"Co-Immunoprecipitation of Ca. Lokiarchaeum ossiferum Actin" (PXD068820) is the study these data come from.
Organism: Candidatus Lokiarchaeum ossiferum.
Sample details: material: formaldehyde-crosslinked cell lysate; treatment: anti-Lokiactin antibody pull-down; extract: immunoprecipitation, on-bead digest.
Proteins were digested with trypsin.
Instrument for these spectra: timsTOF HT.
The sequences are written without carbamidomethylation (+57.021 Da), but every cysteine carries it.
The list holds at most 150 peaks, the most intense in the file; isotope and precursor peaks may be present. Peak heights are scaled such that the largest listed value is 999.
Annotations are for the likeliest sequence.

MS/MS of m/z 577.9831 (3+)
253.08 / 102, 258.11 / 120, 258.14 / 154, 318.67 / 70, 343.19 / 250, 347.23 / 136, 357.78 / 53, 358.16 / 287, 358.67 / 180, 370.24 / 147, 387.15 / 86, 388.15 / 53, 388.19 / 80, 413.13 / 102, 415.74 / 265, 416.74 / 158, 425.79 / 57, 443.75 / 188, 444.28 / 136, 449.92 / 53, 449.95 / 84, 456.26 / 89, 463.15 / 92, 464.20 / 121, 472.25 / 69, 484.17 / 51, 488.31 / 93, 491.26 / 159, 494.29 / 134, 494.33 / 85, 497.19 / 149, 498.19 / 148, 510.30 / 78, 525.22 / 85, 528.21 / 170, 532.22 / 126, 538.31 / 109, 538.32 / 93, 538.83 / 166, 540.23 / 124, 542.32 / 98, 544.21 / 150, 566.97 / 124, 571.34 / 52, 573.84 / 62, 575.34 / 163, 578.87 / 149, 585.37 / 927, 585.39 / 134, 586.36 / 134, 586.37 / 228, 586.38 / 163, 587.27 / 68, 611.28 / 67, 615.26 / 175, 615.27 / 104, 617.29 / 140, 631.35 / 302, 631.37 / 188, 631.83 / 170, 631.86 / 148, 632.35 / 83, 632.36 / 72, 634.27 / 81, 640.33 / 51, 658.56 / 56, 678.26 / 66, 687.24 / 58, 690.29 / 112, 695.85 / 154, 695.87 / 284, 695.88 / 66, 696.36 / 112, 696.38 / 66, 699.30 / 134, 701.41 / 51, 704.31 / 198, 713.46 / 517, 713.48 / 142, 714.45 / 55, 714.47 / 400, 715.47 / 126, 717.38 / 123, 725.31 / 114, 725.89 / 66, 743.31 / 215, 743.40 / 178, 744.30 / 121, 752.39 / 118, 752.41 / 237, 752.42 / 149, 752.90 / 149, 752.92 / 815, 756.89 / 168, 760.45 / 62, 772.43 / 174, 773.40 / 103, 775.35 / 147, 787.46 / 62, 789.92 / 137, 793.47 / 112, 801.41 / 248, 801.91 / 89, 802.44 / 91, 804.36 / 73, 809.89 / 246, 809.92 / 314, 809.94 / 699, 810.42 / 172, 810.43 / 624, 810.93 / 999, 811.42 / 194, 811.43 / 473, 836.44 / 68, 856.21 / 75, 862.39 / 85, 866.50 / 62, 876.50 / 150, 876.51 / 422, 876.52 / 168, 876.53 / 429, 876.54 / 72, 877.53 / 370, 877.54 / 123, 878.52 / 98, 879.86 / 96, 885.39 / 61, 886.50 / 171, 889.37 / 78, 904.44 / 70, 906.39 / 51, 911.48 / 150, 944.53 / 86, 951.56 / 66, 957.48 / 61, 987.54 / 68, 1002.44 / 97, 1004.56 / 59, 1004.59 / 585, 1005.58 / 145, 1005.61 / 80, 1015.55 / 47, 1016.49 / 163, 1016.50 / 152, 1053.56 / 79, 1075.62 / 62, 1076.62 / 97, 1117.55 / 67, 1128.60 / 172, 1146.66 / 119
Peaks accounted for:
488.31	y4
585.37	y5
713.46	y6
876.53	y7
1004.59	y8
1075.62	y9
538.31	y9++
1146.66	y10
573.84	y10++
631.35	y11++
695.87	y12++
752.41	y13++
809.92	y14++
370.24	y3-NH3
987.54	y8-NH3
494.29	y8-NH3++
743.40	y13-H2O++
801.41	y14-NH3++
1002.44	b9-NH3
258.11	internal DAA
387.15	internal EDAA
491.26	internal AQYK
586.37	y5 isotope
631.86	y11++ isotope
632.36	y11++ 2nd isotope
714.45	y6 isotope
801.91	y14-NH3++ isotope
810.42	y14++ isotope
877.53	y7 isotope
Top candidate: IDLEDAAQYKPTVIR, high, 99%
Mods: none
Calculated mass: 1730.9203 Da
Matched intensity: 27%
Bond coverage: 11 of 14
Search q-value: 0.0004
Protein match: VWFA domain-containing protein (NEF87_002797, A0ABY6HUH9)
Protein positions: 250-264
Protein's organism: Candidatus Lokiarchaeum
Residues the ladder does not order: T12-R15